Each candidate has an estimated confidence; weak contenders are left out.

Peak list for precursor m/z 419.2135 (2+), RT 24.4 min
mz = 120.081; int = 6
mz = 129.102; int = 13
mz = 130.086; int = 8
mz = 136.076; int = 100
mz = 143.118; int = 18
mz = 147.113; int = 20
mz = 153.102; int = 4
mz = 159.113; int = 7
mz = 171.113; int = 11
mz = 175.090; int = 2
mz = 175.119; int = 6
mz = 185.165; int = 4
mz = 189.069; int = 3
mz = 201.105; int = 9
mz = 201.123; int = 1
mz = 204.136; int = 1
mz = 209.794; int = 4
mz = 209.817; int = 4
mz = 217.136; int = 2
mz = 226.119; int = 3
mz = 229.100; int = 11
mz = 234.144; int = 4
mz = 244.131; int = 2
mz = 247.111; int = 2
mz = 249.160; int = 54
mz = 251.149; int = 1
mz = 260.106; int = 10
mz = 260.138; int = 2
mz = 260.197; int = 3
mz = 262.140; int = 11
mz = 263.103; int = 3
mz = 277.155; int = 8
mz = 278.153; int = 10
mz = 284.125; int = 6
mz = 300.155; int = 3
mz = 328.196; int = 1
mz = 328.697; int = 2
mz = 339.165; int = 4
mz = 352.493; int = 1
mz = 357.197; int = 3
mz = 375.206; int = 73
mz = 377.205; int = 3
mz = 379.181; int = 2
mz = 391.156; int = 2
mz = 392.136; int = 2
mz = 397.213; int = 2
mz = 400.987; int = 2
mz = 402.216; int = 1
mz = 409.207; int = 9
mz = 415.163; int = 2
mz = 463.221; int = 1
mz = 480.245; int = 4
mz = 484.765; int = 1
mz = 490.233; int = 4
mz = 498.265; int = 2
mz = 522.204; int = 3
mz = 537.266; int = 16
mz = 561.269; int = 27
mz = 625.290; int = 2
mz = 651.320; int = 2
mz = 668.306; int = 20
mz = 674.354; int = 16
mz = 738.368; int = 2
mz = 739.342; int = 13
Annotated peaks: 147.113 (y(1)+); 278.153 (y(2)+); 375.206 (y(3)+); 490.233 (y(4)+); 561.269 (y(5)+); 674.354 (y(6)+); 277.155 (b(2)+); 463.221 (b(4)+); 129.102 (y(1)-H2O+); 130.086 (y(1)-NH3+); 357.197 (y(3)-H2O+); 249.160 (a(2)+); 201.105 (int. PM-CO); 229.100 (int. PM); 284.125 (int. ADP); 300.155 (int. LAD); 415.163 (int. ADPM); 136.076 (imm(Y))
Matches:
* YLADPMK [confident, 99%]
Modified residues: none; Formula: C38H60N8O11S; Precursor error: +2.6 ppm; Protein: Signal recognition particle 9 kDa protein (SRP9, P49458); Location: 18-24; Neutral mass: 836.412 Da

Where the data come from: Species sampled: Homo sapiens. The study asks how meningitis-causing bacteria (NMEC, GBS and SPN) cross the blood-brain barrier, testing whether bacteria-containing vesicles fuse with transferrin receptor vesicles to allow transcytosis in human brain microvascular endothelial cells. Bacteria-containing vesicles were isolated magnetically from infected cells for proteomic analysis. Recorded for this sample: strain: HBMEC (human brain microvascular endothelial cells). The enzyme used for digestion was trypsin. Mass spectrometer Q Exactive HF, fragmentation HCD.